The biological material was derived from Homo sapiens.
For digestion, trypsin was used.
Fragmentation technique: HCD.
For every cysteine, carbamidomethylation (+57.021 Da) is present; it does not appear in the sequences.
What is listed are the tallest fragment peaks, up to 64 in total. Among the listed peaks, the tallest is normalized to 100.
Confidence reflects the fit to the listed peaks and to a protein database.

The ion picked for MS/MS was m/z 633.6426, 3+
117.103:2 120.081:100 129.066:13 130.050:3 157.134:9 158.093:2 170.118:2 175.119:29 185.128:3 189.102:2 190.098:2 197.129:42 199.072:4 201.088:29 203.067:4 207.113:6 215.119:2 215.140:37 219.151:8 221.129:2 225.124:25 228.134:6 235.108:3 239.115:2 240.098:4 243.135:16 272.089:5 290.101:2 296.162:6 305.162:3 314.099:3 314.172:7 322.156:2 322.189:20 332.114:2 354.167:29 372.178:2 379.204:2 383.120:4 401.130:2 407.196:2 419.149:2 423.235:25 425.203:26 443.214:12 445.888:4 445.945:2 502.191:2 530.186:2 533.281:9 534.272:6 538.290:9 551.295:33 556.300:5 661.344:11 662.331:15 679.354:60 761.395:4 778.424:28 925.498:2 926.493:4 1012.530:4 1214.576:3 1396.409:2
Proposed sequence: EIEAIESDSFVQQTFR
Confidence: confident
Calculated monoisotopic mass: 1897.9058 Da | Precursor mass error: +0.1 ppm | Share of listed intensity explained: 83% | Cleavages seen: 13 of 15 | Source protein: Serine/Arginine-related protein 53 (RSRC1, Q96IZ7) | Taxon: Homo sapiens | Stretches of unproven order: E1-I2, S7-D8
Peak assignments: 175.119: y1, 322.189: y2, 423.235: y3, 551.295: y4, 679.354: y5, 778.424: y6, 925.498: y7, 1012.530: y8, 1214.576: y10, 243.135: b2, 372.178: b3, 443.214: b4, 556.300: b5, 158.093: y1-NH3, 305.162: y2-NH3, 533.281: y4-H2O, 534.272: y4-NH3, 661.344: y5-H2O, 662.331: y5-NH3, 761.395: y6-NH3, 225.124: b2-H2O, 354.167: b3-H2O, 425.203: b4-H2O, 538.290: b5-H2O, 215.140: a2, 157.134: int(AI-CO), 185.128: int(AI), 201.088: int(EA), 203.067: int(SD), 207.113: int(SF-CO), 228.134: int(VQ), 235.108: int(SF), 272.089: int(SDS-H2O), 290.101: int(SDS), 296.162: int(IEA-H2O), 314.172: int(IEA), 120.081: immonium F